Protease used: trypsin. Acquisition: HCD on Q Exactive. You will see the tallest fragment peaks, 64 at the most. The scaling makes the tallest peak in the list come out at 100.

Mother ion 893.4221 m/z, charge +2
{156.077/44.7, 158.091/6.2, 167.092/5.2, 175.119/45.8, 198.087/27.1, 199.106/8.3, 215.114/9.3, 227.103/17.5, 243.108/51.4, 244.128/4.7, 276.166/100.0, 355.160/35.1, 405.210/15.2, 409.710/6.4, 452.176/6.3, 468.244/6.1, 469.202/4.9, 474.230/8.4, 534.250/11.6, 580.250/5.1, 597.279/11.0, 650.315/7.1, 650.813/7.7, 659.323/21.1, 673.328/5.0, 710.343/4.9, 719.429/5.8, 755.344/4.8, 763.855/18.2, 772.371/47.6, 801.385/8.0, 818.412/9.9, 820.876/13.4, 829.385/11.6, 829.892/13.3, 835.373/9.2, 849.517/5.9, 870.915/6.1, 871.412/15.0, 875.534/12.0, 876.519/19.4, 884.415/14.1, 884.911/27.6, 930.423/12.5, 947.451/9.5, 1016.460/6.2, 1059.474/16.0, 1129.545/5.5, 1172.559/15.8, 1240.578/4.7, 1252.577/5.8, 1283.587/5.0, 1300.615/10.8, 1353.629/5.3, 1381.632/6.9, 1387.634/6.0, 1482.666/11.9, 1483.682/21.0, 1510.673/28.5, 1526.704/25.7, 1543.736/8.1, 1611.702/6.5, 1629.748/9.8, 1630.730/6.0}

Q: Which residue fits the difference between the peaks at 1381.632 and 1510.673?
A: Observed 129.041, residue mass 129.043, matched to glutamate (E).

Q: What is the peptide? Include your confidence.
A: [Carbamidomethyl]-ANPEQLEEQREETR
Probability: 85%
Could also be: other, probability 15%

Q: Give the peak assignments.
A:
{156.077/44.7 [none], 158.091/6.2 [y1-NH3+], 167.092/5.2 [none], 175.119/45.8 [y1+], 198.087/27.1 [none], 199.106/8.3 [PE-CO internal], 215.114/9.3 [a2+], 227.103/17.5 [PE internal], 243.108/51.4 [b2+], 244.128/4.7 [none], 276.166/100.0 [y2+], 355.160/35.1 [PEQ internal], 405.210/15.2 [y3+], 409.710/6.4 [none], 452.176/6.3 [b4-NH3+], 468.244/6.1 [PEQL internal], 469.202/4.9 [b4+], 474.230/8.4 [y7++], 534.250/11.6 [y4+], 580.250/5.1 [none], 597.279/11.0 [none], 650.315/7.1 [y10-H2O++], 650.813/7.7 [y10-NH3++], 659.323/21.1 [y10++], 673.328/5.0 [y5-NH3+], 710.343/4.9 [b6+], 719.429/5.8 [none], 755.344/4.8 [none], 763.855/18.2 [y12-NH3++], 772.371/47.6 [y12++], 801.385/8.0 [y6-NH3+], 818.412/9.9 [y6+], 820.876/13.4 [y13-NH3++], 829.385/11.6 [y13++], 829.892/13.3 [y13++ 13C], 835.373/9.2 [none], 849.517/5.9 [none], 870.915/6.1 [none], 871.412/15.0 [none], 875.534/12.0 [none], 876.519/19.4 [none], 884.415/14.1 [p-H2O++], 884.911/27.6 [p-NH3++], 930.423/12.5 [y7-NH3+], 947.451/9.5 [y7+], 1016.460/6.2 [none], 1059.474/16.0 [y8-NH3+], 1129.545/5.5 [none], 1172.559/15.8 [y9-NH3+], 1240.578/4.7 [none], 1252.577/5.8 [b10+], 1283.587/5.0 [none], 1300.615/10.8 [y10-NH3+], 1353.629/5.3 [a11+], 1381.632/6.9 [b11+], 1387.634/6.0 [none], 1482.666/11.9 [none], 1483.682/21.0 [none], 1510.673/28.5 [b12+], 1526.704/25.7 [y12-NH3+], 1543.736/8.1 [y12+], 1611.702/6.5 [b13+], 1629.748/9.8 [none], 1630.730/6.0 [none]}

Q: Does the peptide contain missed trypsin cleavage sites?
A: n = 1; after R10.

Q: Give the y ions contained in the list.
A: y1, y2, y3, y4, y6, y7, y10, y12 and y13.